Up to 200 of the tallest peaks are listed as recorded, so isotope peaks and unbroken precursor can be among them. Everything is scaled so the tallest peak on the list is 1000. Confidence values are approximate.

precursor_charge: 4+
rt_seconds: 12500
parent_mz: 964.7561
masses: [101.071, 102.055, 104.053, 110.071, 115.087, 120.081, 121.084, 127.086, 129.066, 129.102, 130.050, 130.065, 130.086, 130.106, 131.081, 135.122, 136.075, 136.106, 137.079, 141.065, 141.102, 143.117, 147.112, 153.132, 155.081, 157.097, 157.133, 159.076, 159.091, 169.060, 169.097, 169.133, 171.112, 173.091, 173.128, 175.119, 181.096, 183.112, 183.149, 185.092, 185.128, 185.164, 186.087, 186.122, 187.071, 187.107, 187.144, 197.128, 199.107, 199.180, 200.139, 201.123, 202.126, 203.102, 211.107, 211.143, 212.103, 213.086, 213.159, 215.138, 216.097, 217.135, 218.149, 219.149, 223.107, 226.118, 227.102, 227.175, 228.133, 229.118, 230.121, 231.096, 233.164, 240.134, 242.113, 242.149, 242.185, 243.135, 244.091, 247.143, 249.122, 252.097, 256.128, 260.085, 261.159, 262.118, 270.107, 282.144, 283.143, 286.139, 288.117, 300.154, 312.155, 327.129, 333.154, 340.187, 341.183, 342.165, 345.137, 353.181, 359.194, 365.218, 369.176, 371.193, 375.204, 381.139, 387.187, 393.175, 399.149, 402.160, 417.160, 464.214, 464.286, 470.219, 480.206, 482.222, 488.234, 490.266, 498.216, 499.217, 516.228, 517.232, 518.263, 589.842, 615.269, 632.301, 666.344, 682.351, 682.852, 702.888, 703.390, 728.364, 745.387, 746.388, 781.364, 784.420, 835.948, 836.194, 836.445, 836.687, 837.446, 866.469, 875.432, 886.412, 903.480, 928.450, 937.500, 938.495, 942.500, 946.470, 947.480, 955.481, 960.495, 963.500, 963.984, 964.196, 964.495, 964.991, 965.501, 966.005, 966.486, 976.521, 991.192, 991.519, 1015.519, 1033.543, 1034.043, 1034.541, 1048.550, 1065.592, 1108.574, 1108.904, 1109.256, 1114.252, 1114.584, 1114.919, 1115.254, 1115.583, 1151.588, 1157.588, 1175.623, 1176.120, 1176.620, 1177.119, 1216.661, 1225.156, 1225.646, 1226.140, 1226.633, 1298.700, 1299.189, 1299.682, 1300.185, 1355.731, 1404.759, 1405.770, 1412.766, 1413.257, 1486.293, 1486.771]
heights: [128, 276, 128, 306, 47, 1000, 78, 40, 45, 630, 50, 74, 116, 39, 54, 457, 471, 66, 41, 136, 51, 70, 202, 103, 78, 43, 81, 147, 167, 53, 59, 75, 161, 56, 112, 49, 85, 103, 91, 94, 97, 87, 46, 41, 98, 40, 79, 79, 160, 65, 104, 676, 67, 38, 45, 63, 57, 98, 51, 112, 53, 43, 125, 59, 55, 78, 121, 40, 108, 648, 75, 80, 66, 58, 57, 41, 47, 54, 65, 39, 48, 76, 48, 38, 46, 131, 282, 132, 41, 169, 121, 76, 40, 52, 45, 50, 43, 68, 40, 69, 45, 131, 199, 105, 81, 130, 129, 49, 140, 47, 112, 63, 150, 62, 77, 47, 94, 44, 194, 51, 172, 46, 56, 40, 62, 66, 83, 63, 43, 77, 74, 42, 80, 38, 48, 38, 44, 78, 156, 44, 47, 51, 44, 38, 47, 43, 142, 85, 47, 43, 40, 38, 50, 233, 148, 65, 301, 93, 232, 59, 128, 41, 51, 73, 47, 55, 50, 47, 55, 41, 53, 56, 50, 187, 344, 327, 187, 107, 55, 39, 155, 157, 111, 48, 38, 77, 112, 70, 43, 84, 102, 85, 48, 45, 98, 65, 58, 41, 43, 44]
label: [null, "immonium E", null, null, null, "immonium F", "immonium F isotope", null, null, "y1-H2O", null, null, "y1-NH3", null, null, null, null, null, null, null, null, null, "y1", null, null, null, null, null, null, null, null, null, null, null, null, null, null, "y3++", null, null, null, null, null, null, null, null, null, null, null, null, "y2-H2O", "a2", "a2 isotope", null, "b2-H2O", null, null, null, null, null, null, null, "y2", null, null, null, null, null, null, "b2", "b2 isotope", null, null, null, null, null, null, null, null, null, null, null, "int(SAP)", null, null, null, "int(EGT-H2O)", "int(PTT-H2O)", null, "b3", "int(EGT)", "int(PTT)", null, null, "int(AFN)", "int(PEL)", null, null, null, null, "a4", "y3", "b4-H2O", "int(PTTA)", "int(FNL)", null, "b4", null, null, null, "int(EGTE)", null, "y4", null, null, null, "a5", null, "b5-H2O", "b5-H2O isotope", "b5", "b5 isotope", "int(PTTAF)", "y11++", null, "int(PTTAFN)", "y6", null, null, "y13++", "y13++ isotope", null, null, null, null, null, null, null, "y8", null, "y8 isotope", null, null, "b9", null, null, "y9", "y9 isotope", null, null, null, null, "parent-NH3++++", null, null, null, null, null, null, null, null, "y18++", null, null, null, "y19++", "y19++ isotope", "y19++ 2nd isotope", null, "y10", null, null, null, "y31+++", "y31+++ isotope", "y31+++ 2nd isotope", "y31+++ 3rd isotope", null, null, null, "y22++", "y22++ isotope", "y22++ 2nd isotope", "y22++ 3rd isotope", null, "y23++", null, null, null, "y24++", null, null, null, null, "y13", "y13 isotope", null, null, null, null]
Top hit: VEGTEPTTAFNLFVGNLNFNKSAPELKTGISDVFAK
Certainty: 90%
PTMs: none; Intensity explained: 47%; Bond coverage: 20 of 35; From protein: Nucleolin (NCL, P19338); Position in protein: 298-333; Protein's organism: Homo sapiens; Measured neutral mass: 3854.995 Da

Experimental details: Species: Homo sapiens. Digested with trypsin. For these spectra the fragmentation method was HCD.